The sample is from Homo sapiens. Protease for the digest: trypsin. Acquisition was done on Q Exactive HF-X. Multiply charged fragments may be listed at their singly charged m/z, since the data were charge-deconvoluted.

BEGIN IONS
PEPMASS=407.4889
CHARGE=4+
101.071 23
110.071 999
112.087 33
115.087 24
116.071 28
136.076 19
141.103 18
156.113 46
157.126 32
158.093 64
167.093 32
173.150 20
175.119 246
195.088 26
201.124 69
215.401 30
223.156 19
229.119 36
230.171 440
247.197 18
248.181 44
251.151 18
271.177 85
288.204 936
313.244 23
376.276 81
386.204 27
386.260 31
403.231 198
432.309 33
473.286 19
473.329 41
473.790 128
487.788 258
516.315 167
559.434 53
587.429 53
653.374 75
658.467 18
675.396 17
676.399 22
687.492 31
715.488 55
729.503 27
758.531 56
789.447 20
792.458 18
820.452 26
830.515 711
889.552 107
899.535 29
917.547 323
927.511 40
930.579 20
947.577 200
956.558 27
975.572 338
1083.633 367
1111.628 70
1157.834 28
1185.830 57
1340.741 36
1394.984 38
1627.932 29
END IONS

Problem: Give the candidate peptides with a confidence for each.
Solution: (tmt)-K(tmt)QDSGHLDLR
Assignment confidence: 99%

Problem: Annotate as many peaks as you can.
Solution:
101.071 imm Q
110.071 imm H
112.087 imm R-NH3
158.093 y1-NH3
167.093 int(GH-CO)
175.119 y1
195.088 int(GH)
201.124 int(LD-CO)
223.156 int(HL-CO)
229.119 int(LD)
230.171 cleaved tag
251.151 int(HL)
271.177 y2-NH3
288.204 y2
386.204 y3-NH3
403.231 y3
487.788 b5(2+)
516.315 y4
559.434 a1
587.429 b1
653.374 y5
687.492 a2
715.488 b2
830.515 b3
889.552 a4
899.535 b4-H2O
917.547 b4
956.558 b5-H2O
1083.633 a6
1111.628 b6

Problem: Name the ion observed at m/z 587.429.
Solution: The ion observed at m/z 587.429 is b1. It represents the first residue (K), charge 1+.

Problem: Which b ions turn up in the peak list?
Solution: b1, b2, b3, b4, b5 and b6.

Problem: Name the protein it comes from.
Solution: N(6)-adenosine-methyltransferase catalytic subunit METTL3 (METTL3, Q86U44), residues 27 to 36.